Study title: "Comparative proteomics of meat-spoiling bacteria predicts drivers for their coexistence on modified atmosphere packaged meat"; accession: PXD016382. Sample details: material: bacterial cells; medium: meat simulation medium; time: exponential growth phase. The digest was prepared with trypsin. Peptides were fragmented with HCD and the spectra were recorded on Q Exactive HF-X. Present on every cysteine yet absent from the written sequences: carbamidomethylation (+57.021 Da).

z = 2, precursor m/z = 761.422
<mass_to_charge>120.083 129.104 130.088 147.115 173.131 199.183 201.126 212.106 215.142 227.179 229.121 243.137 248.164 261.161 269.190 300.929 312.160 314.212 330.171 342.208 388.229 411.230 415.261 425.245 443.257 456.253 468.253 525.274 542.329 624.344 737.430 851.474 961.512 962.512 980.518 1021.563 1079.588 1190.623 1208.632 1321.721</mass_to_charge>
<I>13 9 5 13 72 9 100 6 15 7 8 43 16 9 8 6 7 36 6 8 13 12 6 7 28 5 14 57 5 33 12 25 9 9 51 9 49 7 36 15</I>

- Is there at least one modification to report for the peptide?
  No, none.

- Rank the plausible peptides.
  SLLEVENLVGGYTK
P(correct): 99%
Competing matches: none

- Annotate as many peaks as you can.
  129.104,y1-H2O
130.088,y1-NH3
147.115,y1
173.131,a2
199.183,internal-LL-CO
201.126,b2
215.142,internal-LE-CO
227.179,internal-LL
229.121,internal-EV
243.137,internal-LE
248.164,y2
314.212,b3
342.208,internal-LEV
411.230,y3
415.261,a4
425.245,b4-H2O
443.257,b4
456.253,internal-VENL
468.253,y4
525.274,y5
542.329,b5
624.344,y6
737.430,y7
851.474,y8
962.512,y9-H2O
980.518,y9
1079.588,y10
1190.623,y11-H2O
1208.632,y11
1321.721,y12

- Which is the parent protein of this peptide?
  ABC transporter (ATP-binding protein) (ecsA, A0A2X0QRP1, Brochothrix thermosphacta), residues 8 to 21; the same sequence is also encoded elsewhere (other genes: 1).

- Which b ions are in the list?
  b2, b3, b4 and b5.